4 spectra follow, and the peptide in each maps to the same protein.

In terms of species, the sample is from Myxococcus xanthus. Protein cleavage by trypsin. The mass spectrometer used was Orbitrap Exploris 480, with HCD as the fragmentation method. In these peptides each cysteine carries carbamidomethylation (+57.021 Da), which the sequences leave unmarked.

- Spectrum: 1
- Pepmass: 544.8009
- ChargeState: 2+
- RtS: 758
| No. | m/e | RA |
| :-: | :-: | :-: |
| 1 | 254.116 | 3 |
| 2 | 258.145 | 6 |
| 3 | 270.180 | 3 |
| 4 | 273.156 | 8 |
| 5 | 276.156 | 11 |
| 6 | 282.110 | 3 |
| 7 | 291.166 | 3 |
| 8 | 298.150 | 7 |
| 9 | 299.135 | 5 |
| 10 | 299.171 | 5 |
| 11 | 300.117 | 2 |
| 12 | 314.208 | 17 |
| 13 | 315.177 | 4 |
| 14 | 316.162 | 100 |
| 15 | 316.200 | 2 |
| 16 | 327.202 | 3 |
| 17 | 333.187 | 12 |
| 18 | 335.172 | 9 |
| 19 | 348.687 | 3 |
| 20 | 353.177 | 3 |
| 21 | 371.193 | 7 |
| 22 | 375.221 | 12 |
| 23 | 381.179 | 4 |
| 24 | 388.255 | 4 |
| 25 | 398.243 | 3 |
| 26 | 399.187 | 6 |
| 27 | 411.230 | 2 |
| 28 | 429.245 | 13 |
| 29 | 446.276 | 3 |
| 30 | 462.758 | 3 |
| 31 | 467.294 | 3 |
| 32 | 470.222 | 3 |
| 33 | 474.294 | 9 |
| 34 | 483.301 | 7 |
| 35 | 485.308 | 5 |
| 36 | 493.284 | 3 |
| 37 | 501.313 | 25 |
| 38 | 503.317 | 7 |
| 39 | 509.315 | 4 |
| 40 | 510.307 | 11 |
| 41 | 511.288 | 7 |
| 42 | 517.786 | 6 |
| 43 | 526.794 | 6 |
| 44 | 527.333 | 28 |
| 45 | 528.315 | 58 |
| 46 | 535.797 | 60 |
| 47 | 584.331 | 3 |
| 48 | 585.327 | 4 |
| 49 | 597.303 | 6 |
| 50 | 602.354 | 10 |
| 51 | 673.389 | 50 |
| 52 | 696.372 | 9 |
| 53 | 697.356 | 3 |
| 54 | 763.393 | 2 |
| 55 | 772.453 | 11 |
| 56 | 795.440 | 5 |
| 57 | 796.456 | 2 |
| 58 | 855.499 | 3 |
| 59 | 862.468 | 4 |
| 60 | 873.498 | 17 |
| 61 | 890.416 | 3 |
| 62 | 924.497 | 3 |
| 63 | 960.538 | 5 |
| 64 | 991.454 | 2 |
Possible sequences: {"QSTVAQVVEK": "99%"}
Assigned peaks:
mz,ion
535.80,parent-H2O++
673.39,y6+
873.50,y8+
375.22,y3+
276.16,y2+
772.45,y7+
602.35,y5+
474.29,y4+
696.37,b7-H2O+
258.15,y2-H2O+
399.19,b4-NH3+
597.30,b6-H2O+
299.14,b3-H2O+
960.54,y9+
795.44,b8-H2O+
299.17,int VAQ
585.33,y5-NH3+
697.36,b7-NH3+
398.24,int VAQV
470.22,b5-NH3+
327.20,int QVV
855.50,y8-H2O+
300.12,b3-NH3+

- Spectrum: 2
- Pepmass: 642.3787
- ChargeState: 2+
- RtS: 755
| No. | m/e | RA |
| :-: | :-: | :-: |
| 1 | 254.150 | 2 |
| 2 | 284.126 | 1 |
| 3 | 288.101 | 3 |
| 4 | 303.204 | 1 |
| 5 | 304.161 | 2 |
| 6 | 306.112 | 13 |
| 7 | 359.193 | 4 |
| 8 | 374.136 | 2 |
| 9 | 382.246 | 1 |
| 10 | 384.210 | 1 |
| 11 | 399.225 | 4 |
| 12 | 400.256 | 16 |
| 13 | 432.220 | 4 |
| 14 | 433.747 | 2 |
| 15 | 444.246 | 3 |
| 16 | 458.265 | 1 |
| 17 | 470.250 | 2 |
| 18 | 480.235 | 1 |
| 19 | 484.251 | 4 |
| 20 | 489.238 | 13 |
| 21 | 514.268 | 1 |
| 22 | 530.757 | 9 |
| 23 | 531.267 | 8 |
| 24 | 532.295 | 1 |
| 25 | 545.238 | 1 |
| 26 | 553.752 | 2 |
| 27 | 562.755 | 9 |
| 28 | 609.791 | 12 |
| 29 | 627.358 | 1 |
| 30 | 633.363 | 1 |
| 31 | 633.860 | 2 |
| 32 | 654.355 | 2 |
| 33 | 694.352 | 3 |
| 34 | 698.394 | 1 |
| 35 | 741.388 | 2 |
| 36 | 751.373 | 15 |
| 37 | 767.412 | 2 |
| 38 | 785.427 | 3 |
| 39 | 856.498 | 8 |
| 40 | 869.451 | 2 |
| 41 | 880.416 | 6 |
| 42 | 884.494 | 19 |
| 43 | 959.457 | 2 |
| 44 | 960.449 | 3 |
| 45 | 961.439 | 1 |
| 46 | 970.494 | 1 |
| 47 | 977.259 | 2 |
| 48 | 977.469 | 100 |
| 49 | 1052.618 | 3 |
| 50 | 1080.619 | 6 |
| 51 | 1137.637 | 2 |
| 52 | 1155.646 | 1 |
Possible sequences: {"RTQQIASVPVGK": "90%"}
Assigned peaks:
mz,ion
884.49,b8+
400.26,y4+
856.50,a8+
1080.62,b10+
785.43,b7+
1052.62,a10+
433.75,b8-H2O++
633.86,parent-NH3++
1137.64,b11+
767.41,b7-H2O+
384.21,b7-H2O++
698.39,b6+
382.25,y4-H2O+
514.27,b4+
627.36,b5+
532.30,b10-NH3++
303.20,y3+
Apparently also in the isolation window: SAM[Oxidation]PEGYVQER [z=2] - y2+ 304.16, b3+ 306.11, y3+ 432.22, y5+ 694.35, y6+ 751.37, y7+ 880.42, y8+ 977.47

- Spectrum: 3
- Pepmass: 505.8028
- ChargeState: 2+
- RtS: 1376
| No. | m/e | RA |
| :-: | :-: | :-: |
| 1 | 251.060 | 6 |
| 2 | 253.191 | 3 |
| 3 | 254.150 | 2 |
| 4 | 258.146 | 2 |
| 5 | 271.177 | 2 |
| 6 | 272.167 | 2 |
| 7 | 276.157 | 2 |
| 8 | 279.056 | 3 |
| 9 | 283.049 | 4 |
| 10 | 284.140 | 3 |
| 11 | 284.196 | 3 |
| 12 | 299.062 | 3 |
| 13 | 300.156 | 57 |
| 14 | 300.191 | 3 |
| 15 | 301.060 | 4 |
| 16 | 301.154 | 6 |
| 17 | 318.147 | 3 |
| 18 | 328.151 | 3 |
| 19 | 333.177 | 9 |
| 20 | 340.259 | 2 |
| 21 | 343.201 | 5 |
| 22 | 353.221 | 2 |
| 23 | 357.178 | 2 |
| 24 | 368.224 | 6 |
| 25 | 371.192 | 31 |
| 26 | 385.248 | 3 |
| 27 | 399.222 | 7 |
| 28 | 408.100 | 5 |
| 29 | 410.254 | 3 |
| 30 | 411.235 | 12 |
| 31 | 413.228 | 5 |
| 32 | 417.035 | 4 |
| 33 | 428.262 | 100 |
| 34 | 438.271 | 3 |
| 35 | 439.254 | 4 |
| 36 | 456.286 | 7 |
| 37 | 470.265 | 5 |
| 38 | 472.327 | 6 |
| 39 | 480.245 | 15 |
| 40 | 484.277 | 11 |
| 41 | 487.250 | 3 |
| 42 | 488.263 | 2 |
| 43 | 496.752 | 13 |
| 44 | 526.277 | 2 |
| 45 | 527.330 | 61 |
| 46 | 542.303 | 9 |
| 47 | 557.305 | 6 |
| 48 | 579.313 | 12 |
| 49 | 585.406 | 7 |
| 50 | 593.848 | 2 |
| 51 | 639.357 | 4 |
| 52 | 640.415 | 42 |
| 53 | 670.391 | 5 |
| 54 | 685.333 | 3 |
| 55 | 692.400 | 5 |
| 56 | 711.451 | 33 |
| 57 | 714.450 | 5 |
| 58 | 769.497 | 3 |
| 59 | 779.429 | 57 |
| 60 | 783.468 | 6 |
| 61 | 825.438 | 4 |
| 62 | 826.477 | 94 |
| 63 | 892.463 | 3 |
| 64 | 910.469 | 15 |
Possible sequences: {"ALDALVPVGR": "99%"}
Assigned peaks:
mz,ion
428.26,y4+
826.48,y8+
527.33,y5+
300.16,b3+
640.42,y6+
711.45,y7+
371.19,b4+
411.24,y4-NH3+
484.28,b5+
399.22,int DALV
410.25,y4-H2O+
284.20,int ALV
353.22,int VPVG
254.15,int PVG
Apparently also in the isolation window: VMSIVFGEK [z=2] - y2+ 276.16, b3+ 318.15, y3+ 333.18, y4+ 480.25, y5+ 579.31, y6+ 692.40, y7+ 779.43, y8+ 910.47

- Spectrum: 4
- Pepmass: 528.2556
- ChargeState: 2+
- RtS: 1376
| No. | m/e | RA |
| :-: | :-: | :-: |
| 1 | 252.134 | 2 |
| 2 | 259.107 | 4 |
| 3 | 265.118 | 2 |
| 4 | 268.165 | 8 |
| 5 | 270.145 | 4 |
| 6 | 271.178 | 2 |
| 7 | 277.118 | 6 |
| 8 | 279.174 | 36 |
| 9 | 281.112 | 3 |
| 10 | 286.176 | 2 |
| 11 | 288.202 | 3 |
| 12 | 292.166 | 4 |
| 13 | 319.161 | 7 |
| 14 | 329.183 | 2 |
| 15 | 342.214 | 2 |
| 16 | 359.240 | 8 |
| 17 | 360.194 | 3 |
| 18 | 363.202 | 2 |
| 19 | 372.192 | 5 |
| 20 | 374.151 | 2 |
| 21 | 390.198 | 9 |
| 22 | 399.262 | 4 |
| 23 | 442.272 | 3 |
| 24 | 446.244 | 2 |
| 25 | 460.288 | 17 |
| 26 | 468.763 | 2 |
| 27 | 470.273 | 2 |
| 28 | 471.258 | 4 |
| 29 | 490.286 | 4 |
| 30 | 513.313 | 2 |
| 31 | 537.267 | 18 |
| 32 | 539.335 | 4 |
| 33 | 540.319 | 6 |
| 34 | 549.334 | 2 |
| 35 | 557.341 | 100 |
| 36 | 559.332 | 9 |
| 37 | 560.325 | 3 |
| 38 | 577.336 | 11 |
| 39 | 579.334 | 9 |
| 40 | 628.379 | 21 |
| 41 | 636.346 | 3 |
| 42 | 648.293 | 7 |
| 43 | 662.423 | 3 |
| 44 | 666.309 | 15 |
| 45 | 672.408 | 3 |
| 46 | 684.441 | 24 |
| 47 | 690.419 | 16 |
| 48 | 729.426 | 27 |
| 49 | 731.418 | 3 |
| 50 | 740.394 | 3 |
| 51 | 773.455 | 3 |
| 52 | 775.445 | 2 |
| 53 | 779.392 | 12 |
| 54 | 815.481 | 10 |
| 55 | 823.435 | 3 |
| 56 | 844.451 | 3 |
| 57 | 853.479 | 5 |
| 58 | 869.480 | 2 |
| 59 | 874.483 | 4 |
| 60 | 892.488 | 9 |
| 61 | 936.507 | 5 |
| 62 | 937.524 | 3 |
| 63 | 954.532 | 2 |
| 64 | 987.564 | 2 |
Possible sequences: {"EFLEFADGK": "99%"}
Assigned peaks:
mz,ion
537.27,y5+
666.31,b5+
779.39,y7+
390.20,b3+
319.16,y3+
277.12,b2+
372.19,b3-H2O+
259.11,b2-H2O+
Apparently also in the isolation window: YKATILYTAPTAIR [z=3] - y2+ 288.20, b2+ 292.17, y3+ 359.24, b3+ 363.20, y4+ 460.29, y5+ 557.34, b5+ 577.34, y6+ 628.38, b6+ 690.42, y7+ 729.43, b7+ 853.48, y8+ 892.49, b8+ 954.53

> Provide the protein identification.
ATP synthase subunit alpha (atpA, Q07405).

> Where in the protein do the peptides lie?
RTQQIASVPVGK (90-101), ALDALVPVGR (152-161), QSTVAQVVEK (202-211), EFLEFADGK (466-474).

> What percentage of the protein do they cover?
41 of 515 amino acid residues (8%).